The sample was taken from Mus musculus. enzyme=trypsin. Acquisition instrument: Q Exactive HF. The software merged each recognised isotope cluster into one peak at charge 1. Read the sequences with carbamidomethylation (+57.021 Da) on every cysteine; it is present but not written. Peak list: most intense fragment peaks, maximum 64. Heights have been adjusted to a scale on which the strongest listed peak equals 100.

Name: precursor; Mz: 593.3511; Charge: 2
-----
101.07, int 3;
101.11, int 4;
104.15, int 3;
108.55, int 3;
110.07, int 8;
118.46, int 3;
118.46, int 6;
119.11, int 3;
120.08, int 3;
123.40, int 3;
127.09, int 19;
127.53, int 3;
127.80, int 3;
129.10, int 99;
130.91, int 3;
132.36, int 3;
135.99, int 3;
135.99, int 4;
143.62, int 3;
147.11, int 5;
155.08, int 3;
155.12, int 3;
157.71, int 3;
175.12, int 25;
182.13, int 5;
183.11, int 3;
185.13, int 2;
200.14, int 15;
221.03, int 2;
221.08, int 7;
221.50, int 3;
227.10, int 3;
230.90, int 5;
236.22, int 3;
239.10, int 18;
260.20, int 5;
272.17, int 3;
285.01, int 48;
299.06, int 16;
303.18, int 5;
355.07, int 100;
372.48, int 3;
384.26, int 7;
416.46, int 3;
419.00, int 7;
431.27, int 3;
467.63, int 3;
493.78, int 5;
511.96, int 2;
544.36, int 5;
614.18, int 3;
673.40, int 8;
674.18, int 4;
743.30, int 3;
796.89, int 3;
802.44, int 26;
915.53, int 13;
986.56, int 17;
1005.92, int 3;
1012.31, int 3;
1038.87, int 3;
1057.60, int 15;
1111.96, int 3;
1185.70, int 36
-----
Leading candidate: KAAIEEIKQR
Est. probability: 0.99
Modified residues: none; Formula: C51H92N16O16; Theoretical neutral mass: 1184.6877 Da; Mass error: -0.1 ppm; Explained intensity: 31%; Backbone bonds with an ion: 9 of 9; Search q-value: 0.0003; Protein: Nucleolar protein 12 (Nol12, Q8BG17); Residues the ladder does not order: none
Ions assigned: 101.07: immonium Q, 101.11: a1, 175.12: y1, 182.13: b2-H2O, 183.11: b2-NH3, 200.14: b2, 303.18: y2, 384.26: b4, 431.27: y3, 493.78: y8²⁺, 544.36: y4, 673.40: y5, 802.44: y6, 915.53: y7, 986.56: y8, 1057.60: y9, 1185.70: prec